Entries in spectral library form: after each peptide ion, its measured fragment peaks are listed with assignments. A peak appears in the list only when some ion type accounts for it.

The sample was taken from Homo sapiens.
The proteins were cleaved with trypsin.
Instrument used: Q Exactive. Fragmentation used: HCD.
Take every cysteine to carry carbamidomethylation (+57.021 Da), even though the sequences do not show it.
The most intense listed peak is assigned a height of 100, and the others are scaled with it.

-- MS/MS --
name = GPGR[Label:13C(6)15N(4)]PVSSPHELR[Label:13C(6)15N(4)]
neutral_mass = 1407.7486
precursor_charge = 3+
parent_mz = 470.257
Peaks
(102.06,12) "imm E"
(110.07,52) "imm H"
(127.09,69) "a2"
(155.08,30) "b2"
(157.10,6) "internal SP-CO"
(169.13,34) "internal PV-CO"
(181.10,5) "b4-NH3++"
(185.09,7) "internal SP"
(185.13,55) "y1"
(197.13,22) "internal PV"
(207.12,13) "internal PH-CO"
(212.10,6) "b3"
(224.14,13) "internal GR[Label:13C(6)15N(4)]"
(235.12,37) "internal PH"
(267.11,11) "internal HE"
(282.66,83) "y4++"
(287.67,7) "b6++"
(298.21,79) "y2"
(322.18,16) "b7-H2O++"
(331.19,89) "b7++"
(374.70,23) "b8++"
(378.21,27) "b4"
(414.22,27) "b9-H2O++"
(423.23,16) "b9++"
(427.25,68) "y3"
(451.25,41) "y12+++"
(464.25,20) "precursor-H2O+++"
(491.76,6) "b10++"
(516.28,7) "y9++"
(564.31,100) "y4"
(574.33,12) "b6"
(627.84,43) "y11++"
(643.35,27) "b7-H2O"
(661.36,97) "b7"
(720.40,35) "a8"
(730.38,45) "b8-H2O"
(748.40,62) "b8"
(835.42,20) "y7"
(1031.54,11) "y9"
Reliability: 0.99

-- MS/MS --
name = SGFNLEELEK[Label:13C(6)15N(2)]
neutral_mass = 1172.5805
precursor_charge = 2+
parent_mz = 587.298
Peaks
(102.06,2) "imm E"
(117.07,6) "a2"
(120.08,100) "imm F"
(137.12,7) "y1-H2O"
(145.06,6) "b2"
(155.13,10) "y1"
(200.14,4) "internal NL-CO"
(215.14,2) "internal LE-CO"
(225.12,2) "internal LE-H2O"
(228.13,8) "internal NL"
(231.10,2) "internal EE-CO"
(234.12,1) "internal FN-CO"
(243.13,6) "internal LE"
(259.09,4) "internal EE"
(262.12,7) "internal FN"
(266.16,7) "y2-H2O"
(274.12,2) "b3-H2O"
(284.17,7) "y2"
(292.13,4) "b3"
(319.14,2) "internal GFN"
(354.17,3) "internal LEE-H2O"
(357.18,3) "internal NLE"
(372.18,6) "internal LEE"
(389.15,3) "b4-NH3"
(397.25,8) "y3"
(406.17,1) "b4"
(486.22,4) "internal NLEE"
(508.29,4) "y4-H2O"
(526.30,9) "y4"
(637.33,4) "y5-H2O"
(655.34,13) "y5"
(768.42,12) "y6"
(865.43,4) "y7-NH3"
(882.46,14) "y7"
Reliability: 0.99